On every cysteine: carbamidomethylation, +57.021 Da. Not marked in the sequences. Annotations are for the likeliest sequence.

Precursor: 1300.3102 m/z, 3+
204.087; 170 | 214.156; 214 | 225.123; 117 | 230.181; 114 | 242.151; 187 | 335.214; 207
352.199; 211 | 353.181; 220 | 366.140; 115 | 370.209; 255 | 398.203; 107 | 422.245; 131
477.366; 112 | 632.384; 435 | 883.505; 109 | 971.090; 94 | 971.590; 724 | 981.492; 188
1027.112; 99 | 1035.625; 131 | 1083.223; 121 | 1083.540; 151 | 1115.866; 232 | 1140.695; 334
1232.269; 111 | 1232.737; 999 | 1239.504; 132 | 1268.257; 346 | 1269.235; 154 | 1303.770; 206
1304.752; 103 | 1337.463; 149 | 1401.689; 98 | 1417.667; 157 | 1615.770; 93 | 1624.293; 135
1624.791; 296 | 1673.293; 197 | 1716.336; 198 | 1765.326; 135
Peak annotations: 477.366 (y4); 971.590 (y18(2+)); 1035.625 (y19(2+)); 1140.695 (y21(2+)); 1232.737 (y23(2+)); 1268.257 (y24(2+)); 1303.770 (y25(2+)); 230.181 (y2-H2O); 1027.112 (y19-NH3(2+))
Interpretation: LLEDS[Phospho]DS[Phospho]EDEAAPSPLQPALR[Label:13C(6)]PNPTAILDEAPK[Label:2H(4)]PK[Label:2H(4)] - possible

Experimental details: Species of origin: Homo sapiens. For digestion, trypsin was used. Instrument: Q Exactive HF-X, HCD.